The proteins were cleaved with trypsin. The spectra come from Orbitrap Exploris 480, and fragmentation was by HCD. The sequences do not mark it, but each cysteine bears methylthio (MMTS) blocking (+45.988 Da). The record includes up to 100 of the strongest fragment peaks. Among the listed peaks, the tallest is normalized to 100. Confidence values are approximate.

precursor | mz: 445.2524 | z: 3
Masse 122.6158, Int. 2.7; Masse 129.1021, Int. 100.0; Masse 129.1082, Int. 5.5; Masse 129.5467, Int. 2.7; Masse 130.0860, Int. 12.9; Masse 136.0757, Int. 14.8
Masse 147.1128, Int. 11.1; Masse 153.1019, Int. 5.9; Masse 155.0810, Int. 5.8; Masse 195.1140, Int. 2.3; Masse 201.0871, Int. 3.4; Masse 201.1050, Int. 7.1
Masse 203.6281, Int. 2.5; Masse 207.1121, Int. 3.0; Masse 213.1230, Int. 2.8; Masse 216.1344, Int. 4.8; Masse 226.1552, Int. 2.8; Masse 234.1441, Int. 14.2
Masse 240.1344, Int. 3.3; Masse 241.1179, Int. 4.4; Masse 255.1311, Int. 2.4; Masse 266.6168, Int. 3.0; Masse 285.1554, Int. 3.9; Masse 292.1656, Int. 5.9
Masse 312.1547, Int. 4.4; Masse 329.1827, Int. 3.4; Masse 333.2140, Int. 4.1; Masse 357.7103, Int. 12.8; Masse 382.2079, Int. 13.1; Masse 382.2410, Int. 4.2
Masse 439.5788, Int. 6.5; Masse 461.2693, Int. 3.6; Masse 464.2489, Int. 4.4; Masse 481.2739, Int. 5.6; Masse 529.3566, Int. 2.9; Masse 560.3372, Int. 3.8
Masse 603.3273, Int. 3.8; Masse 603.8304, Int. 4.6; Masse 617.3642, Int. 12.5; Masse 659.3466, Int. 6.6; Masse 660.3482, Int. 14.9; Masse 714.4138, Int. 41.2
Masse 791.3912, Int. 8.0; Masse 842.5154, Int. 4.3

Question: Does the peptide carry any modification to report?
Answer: None.

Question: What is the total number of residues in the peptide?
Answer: The peptide is 12 residues long.

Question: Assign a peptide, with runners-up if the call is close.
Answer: KEAYKPGVQVSK
ID confidence: confident, 99%

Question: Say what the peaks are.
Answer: 147.1128: y1+, 234.1441: y2+, 333.2140: y3+, 461.2693: y4+, 560.3372: y5+, 617.3642: y6+, 714.4138: y7+, 357.7103: y7++, 842.5154: y8+, 603.3273: y11++, 329.1827: b3+, 129.1021: y1-H2O+, 130.0860: y1-NH3+, 216.1344: y2-H2O+, 240.1344: b2-H2O+, 241.1179: b2-NH3+, 312.1547: b3-NH3+, 439.5788: parent-NH3+++, 155.0810: int PG, 201.0871: int EA, 226.1552: int KP, 285.1554: int GVQ, 292.1656: int YK, 382.2079: int PGVQ, 481.2739: int PGVQV, 136.0757: Y immonium, 603.8304: y11++ isotope

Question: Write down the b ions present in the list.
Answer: b3.

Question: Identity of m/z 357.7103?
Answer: What appears at m/z 357.7103 is y7++, namely the last 7 residues (PGVQVSK), charge 2+.